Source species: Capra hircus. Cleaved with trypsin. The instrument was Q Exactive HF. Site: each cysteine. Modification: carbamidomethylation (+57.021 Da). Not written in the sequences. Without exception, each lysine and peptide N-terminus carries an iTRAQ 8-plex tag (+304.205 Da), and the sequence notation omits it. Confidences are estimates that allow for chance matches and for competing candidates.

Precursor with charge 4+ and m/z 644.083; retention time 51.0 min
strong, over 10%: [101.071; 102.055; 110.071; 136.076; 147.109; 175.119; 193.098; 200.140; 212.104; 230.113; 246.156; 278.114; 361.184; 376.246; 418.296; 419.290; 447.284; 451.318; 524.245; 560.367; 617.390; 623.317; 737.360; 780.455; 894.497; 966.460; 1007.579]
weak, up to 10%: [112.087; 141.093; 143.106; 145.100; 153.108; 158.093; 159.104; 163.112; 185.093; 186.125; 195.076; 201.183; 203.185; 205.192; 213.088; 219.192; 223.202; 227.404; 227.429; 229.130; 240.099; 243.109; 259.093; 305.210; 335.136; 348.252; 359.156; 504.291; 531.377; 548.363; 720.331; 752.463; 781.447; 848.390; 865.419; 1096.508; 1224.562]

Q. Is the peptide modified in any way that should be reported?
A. The answer is no.

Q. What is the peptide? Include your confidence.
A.
  AALGYNILTQEETQNVYDAR | almost certain, 99%

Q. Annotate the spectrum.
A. 175.12 y_1, 246.16 y_2, 361.18 y_3, 524.25 y_4, 623.32 y_5, 737.36 y_6, 865.42 y_7, 966.46 y_8, 1224.56 y_10, 376.25 b_1, 447.28 b_2, 560.37 b_3, 617.39 b_4, 780.46 b_5, 894.50 b_6, 1007.58 b_7, 158.09 y_1-17, 229.13 y_2-17, 720.33 y_6-17, 848.39 y_7-17, 348.25 a_1, 419.29 a_2, 752.46 a_5, 212.10 internal-TQ-18, 230.11 internal-TQ, 243.11 internal-QN, 259.09 internal-EE, 278.11 internal-YN, 335.14 internal-GYN, 359.16 internal-TQE, 101.07 imm Q, 102.06 imm E, 112.09 imm R-17, 136.08 imm Y, 305.21 intact tag

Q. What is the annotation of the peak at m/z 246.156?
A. You are looking at y_2 at m/z 246.156, which corresponds to the last 2 residues (AR), charge 1+.